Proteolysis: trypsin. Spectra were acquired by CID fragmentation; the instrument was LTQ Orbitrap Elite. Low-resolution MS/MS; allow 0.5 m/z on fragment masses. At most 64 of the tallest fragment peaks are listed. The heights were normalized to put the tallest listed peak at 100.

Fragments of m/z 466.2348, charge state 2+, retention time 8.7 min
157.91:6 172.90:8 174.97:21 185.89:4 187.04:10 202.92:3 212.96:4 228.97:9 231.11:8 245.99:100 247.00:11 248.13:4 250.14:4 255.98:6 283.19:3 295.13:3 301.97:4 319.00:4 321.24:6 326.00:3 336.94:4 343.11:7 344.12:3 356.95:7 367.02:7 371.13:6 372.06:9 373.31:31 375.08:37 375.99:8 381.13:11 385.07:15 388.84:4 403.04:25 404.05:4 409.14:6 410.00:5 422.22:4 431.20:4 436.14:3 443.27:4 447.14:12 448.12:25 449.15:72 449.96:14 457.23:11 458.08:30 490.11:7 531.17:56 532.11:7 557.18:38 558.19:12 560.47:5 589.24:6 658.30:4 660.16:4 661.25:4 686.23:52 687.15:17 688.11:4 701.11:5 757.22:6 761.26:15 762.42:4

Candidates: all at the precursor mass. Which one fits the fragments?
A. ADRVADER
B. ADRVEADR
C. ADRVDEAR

Option C, ADRVDEAR.

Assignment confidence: firm
Labelled peaks:
174.97  y1
187.04  b2
228.97  y2-NH3
245.99  y2
326.00  b3-NH3
343.11  b3
373.31  y6 2+
375.08  y3
375.99  y3 M+1
457.23  p-H2O 2+
458.08  p-NH3 2+
490.11  y4
557.18  b5
558.19  b5 M+1
589.24  y5
686.23  b6
687.15  b6 M+1
757.22  b7